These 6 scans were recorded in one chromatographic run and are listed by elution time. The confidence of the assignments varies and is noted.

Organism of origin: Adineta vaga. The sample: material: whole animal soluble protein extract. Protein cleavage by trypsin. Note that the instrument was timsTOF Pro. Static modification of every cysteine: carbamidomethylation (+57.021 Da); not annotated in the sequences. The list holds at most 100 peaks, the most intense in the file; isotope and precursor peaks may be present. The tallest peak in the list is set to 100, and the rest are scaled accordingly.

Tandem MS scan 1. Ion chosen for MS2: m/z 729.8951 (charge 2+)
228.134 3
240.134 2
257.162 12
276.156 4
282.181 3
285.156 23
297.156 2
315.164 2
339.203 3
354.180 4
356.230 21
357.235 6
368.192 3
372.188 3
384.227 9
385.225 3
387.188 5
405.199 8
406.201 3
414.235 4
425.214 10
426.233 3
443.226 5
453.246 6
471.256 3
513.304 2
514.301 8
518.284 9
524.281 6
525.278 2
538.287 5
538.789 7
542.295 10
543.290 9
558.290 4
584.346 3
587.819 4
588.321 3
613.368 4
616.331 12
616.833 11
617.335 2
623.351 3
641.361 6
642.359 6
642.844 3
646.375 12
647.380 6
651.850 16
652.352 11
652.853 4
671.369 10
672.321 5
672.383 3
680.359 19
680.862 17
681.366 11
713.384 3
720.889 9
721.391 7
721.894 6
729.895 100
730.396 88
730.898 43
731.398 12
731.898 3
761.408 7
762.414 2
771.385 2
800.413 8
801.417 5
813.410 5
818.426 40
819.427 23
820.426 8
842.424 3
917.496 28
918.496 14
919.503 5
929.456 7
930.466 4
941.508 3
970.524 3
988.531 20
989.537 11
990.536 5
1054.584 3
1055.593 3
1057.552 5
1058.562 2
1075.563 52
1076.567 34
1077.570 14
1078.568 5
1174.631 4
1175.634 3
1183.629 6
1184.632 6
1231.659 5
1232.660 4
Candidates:
1) VGAGVSAVGDKIEEK 75%
Ion assignments: 276.156 = y2 | 405.199 = y3 | 518.284 = y4 | 646.375 = y5 | 761.408 = y6 | 818.426 = y7 | 917.496 = y8 | 988.531 = y9 | 1075.563 = y10 | 538.287 = y10++ | 1174.631 = y11 | 587.819 = y11++ | 1231.659 = y12 | 616.331 = y12++ | 651.850 = y13++ | 680.359 = y14++ | 228.134 = b3 | 285.156 = b4 | 384.227 = b5 | 471.256 = b6 | 542.295 = b7 | 641.361 = b8 | 813.410 = b10 | 941.508 = b11 | 1054.584 = b12 | 1183.629 = b13 | 387.188 = y3-H2O | 800.413 = y7-H2O | 970.524 = y9-H2O | 1057.552 = y10-H2O | 642.844 = y13-H2O++ | 453.246 = b6-H2O | 524.281 = b7-H2O | 623.351 = b8-H2O | 257.162 = a4 | 356.230 = a5 | 514.301 = a7 | 613.368 = a8 | 720.889 = precursor-H2O++ | 729.895 = precursor++ | 315.164 = AGVS internal | 414.235 = GDKI internal | 357.235 = a5 M+1 | 406.201 = y3 M+1 | 588.321 = y11++ M+1 | 616.833 = y12++ M+1 | 617.335 = y12++ M+2 | 647.380 = y5 M+1 | 652.352 = y13++ M+1 | 652.853 = y13++ M+2 | 680.862 = y14++ M+1 | 681.366 = y14++ M+2 | 721.391 = precursor-H2O++ M+1 | 721.894 = precursor-H2O++ M+2 | 730.396 = precursor++ M+1 | 730.898 = precursor++ M+2 | 731.398 = precursor++ M+3 | 762.414 = y6 M+1 | 801.417 = y7-H2O M+1 | 819.427 = y7 M+1 | 820.426 = y7 M+2 | 918.496 = y8 M+1 | 919.503 = y8 M+2 | 989.537 = y9 M+1 | 990.536 = y9 M+2 | 1055.593 = b12 M+1 | 1058.562 = y10-H2O M+1 | 1076.567 = y10 M+1 | 1077.570 = y10 M+2 | 1078.568 = y10 M+3 | 1175.634 = y11 M+1 | 1184.632 = b13 M+1 | 1232.660 = y12 M+1

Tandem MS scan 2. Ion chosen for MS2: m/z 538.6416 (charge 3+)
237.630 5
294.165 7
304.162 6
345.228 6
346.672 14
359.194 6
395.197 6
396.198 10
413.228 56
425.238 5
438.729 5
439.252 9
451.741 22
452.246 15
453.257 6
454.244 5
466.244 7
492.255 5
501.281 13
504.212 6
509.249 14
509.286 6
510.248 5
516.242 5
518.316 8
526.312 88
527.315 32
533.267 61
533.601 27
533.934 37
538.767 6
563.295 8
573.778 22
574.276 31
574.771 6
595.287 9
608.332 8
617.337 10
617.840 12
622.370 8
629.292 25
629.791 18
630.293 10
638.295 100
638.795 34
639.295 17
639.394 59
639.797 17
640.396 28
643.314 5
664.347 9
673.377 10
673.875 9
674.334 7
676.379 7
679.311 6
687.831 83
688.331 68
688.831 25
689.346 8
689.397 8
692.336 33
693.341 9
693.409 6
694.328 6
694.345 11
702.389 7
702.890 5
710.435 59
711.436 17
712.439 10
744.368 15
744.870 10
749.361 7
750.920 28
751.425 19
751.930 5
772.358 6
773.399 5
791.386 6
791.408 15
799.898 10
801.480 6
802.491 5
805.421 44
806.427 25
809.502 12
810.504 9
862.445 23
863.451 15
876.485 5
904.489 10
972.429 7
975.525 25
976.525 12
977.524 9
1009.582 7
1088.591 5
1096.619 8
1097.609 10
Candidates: no reliable match

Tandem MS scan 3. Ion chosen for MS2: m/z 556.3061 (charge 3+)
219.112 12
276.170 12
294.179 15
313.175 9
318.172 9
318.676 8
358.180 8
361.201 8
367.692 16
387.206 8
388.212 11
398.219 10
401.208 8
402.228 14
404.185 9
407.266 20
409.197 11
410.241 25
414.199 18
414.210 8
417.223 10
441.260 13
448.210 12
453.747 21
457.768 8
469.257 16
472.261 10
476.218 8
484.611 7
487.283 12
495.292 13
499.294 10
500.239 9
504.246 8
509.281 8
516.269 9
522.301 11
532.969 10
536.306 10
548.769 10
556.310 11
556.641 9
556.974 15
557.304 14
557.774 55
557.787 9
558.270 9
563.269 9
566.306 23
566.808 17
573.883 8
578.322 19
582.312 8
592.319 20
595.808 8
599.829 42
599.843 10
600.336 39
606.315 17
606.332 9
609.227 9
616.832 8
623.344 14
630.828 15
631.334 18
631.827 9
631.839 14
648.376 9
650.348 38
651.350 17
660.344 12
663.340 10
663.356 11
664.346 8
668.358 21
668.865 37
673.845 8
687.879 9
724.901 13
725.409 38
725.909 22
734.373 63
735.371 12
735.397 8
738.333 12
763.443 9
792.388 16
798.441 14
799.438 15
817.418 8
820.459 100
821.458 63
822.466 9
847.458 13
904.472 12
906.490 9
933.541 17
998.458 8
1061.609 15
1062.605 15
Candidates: unidentified

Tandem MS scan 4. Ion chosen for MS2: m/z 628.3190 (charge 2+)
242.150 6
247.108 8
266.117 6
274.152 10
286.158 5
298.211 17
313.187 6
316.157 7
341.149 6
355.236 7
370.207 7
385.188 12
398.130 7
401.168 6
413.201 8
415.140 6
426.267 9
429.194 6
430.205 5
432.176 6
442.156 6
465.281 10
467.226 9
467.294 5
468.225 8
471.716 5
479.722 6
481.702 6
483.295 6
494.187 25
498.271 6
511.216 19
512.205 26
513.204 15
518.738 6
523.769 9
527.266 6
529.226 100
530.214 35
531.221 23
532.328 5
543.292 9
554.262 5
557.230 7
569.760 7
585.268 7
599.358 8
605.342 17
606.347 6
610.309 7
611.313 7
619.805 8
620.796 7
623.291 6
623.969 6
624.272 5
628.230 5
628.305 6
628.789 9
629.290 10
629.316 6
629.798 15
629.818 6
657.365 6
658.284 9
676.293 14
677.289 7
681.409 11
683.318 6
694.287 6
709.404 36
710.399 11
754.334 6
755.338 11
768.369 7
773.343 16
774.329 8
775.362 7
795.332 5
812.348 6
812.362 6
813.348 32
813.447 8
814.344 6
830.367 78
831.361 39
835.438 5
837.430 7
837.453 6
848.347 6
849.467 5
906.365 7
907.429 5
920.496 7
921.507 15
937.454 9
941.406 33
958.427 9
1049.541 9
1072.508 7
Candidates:
1) ALLQGPFPNE[-18.0106]ST 35%
2) ALLQGPFPNEST[-18.0106] 30%
3) ALLQGPFPNES[-18.0106]T 20%
Localization is not certain.
Ion assignments (top candidate): 432.176 = y4 | 529.226 = y5 | 676.293 = y6 | 773.343 = y7 | 830.367 = y8 | 958.427 = y9 | 298.211 = b3 | 426.267 = b4 | 483.295 = b5 | 1049.541 = b10 | 415.140 = y4-NH3 | 511.216 = y5-H2O | 512.205 = y5-NH3 | 658.284 = y6-H2O | 755.338 = y7-H2O | 812.362 = y8-H2O | 813.348 = y8-NH3 | 941.406 = y9-NH3 | 465.281 = b5-H2O | 709.404 = b7-H2O | 920.496 = b9-H2O | 619.805 = precursor-NH3++ | 242.150 = LQ internal | 355.236 = LLQ internal | 430.205 = QGPF internal | 513.204 = y5-NH3 M+1 | 814.344 = y8-NH3 M+1

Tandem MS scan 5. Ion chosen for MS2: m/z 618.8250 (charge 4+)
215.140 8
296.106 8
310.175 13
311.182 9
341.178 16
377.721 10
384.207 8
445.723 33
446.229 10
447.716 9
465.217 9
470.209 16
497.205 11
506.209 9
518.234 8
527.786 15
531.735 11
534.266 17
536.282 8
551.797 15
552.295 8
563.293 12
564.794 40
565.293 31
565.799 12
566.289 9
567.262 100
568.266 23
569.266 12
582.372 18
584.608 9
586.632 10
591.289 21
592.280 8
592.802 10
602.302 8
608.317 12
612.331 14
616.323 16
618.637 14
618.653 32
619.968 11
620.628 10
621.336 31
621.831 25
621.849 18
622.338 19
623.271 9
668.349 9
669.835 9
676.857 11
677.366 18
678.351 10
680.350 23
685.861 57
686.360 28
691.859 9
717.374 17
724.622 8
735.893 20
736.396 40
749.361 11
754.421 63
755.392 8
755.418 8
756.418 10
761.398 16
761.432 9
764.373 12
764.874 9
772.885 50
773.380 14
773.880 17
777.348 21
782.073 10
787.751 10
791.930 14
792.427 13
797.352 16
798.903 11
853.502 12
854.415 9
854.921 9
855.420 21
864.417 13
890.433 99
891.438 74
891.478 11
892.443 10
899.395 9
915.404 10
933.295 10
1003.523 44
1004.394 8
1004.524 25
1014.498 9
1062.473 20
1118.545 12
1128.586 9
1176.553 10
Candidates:
1) IPGHEGIGEIVELGSMVSNHLKK[+27.9949] 35%
2) IPGHEGIGEIVELGSMVS[+27.9949]NHLKK 35%
3) IPGHEGIGEIVELGSMVSNHLK[+27.9949]K 20%
Localization is not certain.
Ion assignments (top candidate): 754.421 = y6 | 377.721 = y6++ | 853.502 = y7 | 536.282 = y9++ | 1128.586 = y10 | 564.794 = y10++ | 621.336 = y11++ | 685.861 = y12++ | 791.930 = y14++ | 534.266 = b5 | 591.289 = b6 | 761.398 = b8 | 890.433 = b9 | 445.723 = b9++ | 1003.523 = b10 | 551.797 = b11++ | 616.323 = b12++ | 736.396 = y6-H2O | 612.331 = y11-H2O++ | 676.857 = y12-H2O++ | 735.893 = b15-H2O++ | 563.293 = a6 | 552.295 = b11++ M+1 | 565.293 = y10++ M+1 | 565.799 = y10++ M+2 | 686.360 = y12++ M+1 | 755.418 = y6 M+1 | 792.427 = y14++ M+1 | 891.438 = b9 M+1 | 892.443 = b9 M+2 | 1004.524 = b10 M+1

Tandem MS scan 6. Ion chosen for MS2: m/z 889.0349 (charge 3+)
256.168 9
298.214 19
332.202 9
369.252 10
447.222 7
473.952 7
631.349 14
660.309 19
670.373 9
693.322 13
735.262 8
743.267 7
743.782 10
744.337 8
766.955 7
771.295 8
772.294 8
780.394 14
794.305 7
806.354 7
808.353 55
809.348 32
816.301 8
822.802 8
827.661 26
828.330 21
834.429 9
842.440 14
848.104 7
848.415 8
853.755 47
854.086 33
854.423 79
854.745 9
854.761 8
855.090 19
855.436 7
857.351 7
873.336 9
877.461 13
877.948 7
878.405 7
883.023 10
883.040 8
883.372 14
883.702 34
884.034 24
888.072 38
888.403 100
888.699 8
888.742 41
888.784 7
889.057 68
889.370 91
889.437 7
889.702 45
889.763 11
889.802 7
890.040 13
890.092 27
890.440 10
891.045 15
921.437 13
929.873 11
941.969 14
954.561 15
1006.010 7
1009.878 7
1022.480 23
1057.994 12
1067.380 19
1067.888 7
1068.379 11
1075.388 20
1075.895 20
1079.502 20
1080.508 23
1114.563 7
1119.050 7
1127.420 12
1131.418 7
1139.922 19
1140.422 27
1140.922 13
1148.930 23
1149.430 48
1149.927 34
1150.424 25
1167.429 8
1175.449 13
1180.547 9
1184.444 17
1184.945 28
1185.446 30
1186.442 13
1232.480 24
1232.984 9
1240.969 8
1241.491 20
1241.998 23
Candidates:
1) LALAFDM[+15.9949]YDYNNTGTIDTNEMAK with a calcium ion in place of two protons (+37.947 Da) (unlocalised) 90%
Ion assignments: 693.322 = y6 | 808.353 = y7 | 921.437 = y8 | 1022.480 = y9 | 1079.502 = y10 | 1180.547 = y11 | 1075.388 = y18++ | 1148.930 = y19++ | 1184.444 = y20++ | 827.661 = y21+++ | 298.214 = b3 | 369.252 = b4 | 631.349 = b6 | 1139.922 = y19-H2O++ | 1175.449 = y20-H2O++ | 1232.480 = y21-NH3++ | 883.040 = precursor-H2O+++ | 447.222 = LAFD internal | 883.372 = precursor-H2O+++ M+1 | 883.702 = precursor-H2O+++ M+2 | 884.034 = precursor-H2O+++ M+3 | 1075.895 = y18++ M+1 | 1080.508 = y10 M+1 | 1140.422 = y19-H2O++ M+1 | 1140.922 = y19-H2O++ M+2 | 1149.430 = y19++ M+1 | 1149.927 = y19++ M+2 | 1150.424 = y19++ M+3 | 1184.945 = y20++ M+1 | 1185.446 = y20++ M+2 | 1232.984 = y21-NH3++ M+1